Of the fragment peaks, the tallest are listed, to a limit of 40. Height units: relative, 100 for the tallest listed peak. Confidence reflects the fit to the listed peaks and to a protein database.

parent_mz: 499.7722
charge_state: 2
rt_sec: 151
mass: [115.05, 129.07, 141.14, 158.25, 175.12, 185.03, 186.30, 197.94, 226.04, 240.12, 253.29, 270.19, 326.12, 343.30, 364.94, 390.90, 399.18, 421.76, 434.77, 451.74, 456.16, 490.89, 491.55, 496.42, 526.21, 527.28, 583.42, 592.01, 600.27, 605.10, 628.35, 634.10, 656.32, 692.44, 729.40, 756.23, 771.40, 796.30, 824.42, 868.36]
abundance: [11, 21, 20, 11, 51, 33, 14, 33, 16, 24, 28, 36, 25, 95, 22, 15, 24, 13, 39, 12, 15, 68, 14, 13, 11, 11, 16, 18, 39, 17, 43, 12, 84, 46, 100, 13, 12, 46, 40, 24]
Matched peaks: 175.12 [y1]; 343.30 [y3]; 600.27 [y5]; 729.40 [y6]; 270.19 [b2]; 399.18 [b3]; 527.28 [b4]; 656.32 [b5]; 824.42 [b7]; 326.12 [y3-NH3]; 253.29 [b2-NH3]; 490.89 [precursor-H2O++]
Likeliest peptide: IREQEPAR [very strong, 99%]
Formula: C41H71N15O14
Monoisotopic mass: 997.5305 Da
Precursor mass error: -0.6 ppm
Explained intensity: 51%
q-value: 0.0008
Neutral mass: 997.530 Da
Order not shown by the fragments: I1-R2, P6-A7

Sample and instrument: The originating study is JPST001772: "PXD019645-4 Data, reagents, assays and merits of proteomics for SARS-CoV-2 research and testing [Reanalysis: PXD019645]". The peptides result from digestion with trypsin. Acquired on Orbitrap Fusion Lumos. The fragment scans are low resolution (about ±0.5 m/z).